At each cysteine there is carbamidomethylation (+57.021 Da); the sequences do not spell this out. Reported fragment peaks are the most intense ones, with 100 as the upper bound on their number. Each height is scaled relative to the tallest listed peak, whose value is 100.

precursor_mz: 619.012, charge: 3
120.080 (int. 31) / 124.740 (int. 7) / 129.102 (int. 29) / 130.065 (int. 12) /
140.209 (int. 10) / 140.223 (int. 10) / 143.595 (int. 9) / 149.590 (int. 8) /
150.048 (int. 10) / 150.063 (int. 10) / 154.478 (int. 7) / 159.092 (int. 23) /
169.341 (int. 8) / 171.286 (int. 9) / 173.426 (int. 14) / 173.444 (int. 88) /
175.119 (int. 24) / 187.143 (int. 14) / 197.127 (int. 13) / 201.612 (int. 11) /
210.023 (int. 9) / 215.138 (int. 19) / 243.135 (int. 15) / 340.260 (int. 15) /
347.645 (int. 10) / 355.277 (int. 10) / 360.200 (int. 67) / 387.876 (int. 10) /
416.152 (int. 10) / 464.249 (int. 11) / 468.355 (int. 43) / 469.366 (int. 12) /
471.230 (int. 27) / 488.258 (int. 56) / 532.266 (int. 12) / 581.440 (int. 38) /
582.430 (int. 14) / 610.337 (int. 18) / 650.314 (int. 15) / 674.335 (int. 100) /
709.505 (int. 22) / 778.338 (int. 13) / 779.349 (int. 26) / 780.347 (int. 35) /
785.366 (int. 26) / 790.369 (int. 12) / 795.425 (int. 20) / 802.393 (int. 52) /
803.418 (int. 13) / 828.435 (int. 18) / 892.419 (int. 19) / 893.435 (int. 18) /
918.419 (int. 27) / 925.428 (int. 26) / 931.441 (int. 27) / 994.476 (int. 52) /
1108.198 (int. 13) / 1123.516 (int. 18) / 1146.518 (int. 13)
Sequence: KLLLLQSQEQWQGQR, confident
Mods: none; Chemical formula: C82H135N25O24; Calculated mass: 1854.0112 Da; Explained intensity: 41%; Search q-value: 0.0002; Organism: Mus musculus; Order taken from the database: K1-L3, S7-Q8, G13-Q14
Fragment matches: 159.09: imm(W); 175.12: y1; 340.26: int(LLL); 355.28: b3; 360.20: y3; 468.36: b4; 471.23: y4-NH3; 488.26: y4; 581.44: b5; 674.34: y5; 709.51: b6; 785.37: y6-NH3; 802.39: y6; 931.44: y7; 1146.52: y9

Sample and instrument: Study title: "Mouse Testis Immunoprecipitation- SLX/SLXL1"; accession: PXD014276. Organism: Mus musculus. Sample details: material: testis lysate; treatment: SLX/SLXL1 antibody immunoprecipitation. The protease here was trypsin. Peptide fragmentation: HCD.